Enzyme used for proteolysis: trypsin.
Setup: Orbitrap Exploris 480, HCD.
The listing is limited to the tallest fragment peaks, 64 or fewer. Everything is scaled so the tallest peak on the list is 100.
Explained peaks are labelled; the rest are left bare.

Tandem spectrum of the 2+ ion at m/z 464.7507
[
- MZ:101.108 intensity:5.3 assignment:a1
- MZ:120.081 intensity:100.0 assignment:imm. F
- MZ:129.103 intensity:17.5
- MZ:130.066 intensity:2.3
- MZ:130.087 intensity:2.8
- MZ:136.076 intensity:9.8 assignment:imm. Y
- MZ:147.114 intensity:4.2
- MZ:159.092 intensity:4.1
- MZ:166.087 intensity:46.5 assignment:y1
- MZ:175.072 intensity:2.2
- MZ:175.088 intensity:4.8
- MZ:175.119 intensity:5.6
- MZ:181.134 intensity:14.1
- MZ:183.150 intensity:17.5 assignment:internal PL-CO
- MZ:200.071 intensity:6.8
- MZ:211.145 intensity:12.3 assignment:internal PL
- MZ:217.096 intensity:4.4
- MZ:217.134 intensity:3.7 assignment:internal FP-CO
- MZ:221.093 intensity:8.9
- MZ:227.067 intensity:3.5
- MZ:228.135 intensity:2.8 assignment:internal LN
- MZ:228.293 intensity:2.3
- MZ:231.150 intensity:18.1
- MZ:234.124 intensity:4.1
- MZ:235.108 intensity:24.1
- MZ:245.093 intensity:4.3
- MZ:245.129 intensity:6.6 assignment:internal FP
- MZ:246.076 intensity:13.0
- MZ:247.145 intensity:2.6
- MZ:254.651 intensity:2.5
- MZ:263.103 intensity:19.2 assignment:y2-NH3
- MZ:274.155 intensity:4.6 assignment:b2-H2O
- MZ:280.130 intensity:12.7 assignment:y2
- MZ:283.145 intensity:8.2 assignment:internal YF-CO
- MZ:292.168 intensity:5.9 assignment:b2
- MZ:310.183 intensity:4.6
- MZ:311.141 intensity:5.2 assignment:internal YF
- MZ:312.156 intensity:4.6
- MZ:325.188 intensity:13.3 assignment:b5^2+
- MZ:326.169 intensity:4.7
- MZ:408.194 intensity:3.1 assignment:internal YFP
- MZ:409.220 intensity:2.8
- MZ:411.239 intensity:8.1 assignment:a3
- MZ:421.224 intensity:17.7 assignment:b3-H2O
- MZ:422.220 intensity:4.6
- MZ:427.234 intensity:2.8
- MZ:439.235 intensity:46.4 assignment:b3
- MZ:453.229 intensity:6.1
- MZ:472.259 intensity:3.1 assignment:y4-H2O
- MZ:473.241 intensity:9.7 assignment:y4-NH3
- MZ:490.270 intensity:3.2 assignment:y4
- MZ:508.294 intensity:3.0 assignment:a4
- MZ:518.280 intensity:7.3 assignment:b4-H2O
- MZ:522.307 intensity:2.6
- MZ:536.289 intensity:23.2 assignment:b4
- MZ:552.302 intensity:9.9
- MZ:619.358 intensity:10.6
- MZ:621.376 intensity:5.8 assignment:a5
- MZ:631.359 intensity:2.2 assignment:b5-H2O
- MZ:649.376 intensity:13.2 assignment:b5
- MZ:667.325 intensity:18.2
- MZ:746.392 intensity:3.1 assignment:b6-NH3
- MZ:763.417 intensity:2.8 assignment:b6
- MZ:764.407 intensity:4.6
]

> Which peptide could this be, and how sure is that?
* KYFPLNF (95%)

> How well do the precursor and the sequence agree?
Computed m/z 464.7500, giving +1.5 ppm error.